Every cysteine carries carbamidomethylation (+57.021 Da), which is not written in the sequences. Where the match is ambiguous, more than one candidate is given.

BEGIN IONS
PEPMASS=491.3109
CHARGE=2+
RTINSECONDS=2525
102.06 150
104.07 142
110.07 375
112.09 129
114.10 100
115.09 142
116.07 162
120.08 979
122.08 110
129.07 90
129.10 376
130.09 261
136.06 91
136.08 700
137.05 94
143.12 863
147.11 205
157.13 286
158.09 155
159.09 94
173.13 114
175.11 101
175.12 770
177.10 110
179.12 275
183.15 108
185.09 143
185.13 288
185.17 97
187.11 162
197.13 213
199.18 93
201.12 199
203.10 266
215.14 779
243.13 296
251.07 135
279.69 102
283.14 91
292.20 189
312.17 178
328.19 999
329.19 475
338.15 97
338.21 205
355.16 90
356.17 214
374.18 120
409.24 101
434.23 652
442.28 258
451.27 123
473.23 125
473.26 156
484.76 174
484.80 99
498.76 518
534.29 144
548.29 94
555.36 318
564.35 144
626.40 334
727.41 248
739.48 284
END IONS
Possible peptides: {"Q(+0.98)ILALIPGR": "firm, 98%"}
Mods: deamidation on Q1
Precursor mass error: +5.5 ppm
Matched intensity: 27%
Cleavages seen: 6 of 8
Neutral mass: 980.607 Da
Marked peaks: [(102.06, "a1"), (112.09, "R-NH3 immonium"), (158.09, "y1-NH3"), (175.12, "y1"), (215.14, "a2"), (243.13, "b2"), (312.17, "y3-NH3"), (329.19, "y3"), (338.21, "b3-H2O"), (409.24, "b4-H2O"), (442.28, "y4"), (555.36, "y5"), (626.40, "y6"), (739.48, "y7")]

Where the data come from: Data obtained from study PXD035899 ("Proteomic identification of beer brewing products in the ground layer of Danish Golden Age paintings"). Conditions of this sample: material: painting ground layer (canvas). Digested with trypsin. Setup: Q Exactive HF, HCD.